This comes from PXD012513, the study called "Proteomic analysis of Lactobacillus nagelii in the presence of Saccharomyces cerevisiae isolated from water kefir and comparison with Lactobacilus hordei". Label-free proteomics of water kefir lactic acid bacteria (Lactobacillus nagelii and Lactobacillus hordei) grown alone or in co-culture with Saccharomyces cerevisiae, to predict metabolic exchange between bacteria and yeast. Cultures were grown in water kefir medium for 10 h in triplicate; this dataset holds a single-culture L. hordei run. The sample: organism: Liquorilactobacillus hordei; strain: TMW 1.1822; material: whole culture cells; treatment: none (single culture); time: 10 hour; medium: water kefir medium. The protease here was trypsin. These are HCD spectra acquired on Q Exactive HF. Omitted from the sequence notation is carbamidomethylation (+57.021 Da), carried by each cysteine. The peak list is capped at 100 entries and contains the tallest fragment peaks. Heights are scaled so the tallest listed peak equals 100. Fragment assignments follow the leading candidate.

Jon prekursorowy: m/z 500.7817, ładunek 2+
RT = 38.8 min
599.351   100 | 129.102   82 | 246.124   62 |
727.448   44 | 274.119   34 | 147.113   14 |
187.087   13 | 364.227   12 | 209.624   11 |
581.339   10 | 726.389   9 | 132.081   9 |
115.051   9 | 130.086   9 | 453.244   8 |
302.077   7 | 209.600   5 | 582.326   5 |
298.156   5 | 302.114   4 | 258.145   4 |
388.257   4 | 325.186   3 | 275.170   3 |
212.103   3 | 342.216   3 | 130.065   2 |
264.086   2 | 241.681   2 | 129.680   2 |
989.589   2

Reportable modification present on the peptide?
No, none to report.

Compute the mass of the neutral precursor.
Neutral mass: 999.549 Da; formula: (m/z − 1.00728) × 2.

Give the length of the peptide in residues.
Peptide length = 8 residues.

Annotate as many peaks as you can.
147.11 [y1 +K], 275.17 [y2 +Q], 388.26 [y3 +L], 599.35 [y5 +PN], 727.45 [y6 +K], 364.23 [y6(2+)], 274.12 [b2 +SW], 726.39 [b6], 129.10 [y1-H2O], 130.09 [y1-NH3], 258.15 [y2-NH3], 582.33 [y5-NH3], 298.16 [b5-H2O(2+)], 246.12 [a2], 212.10 [int. PN], 325.19 [int. PNL], 453.24 [int. PNLQ]

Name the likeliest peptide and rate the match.
SWKPNLQK
Estimated confidence: confident

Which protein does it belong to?
Large ribosomal subunit protein bL28 (rpmB, A0A3Q8CME8, Liquorilactobacillus nagelii), residues 27 to 34 (not unique: other genes encoding it, 1).

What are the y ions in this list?
y1, y2, y3, y5 and y6.

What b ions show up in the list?
b2 and b6.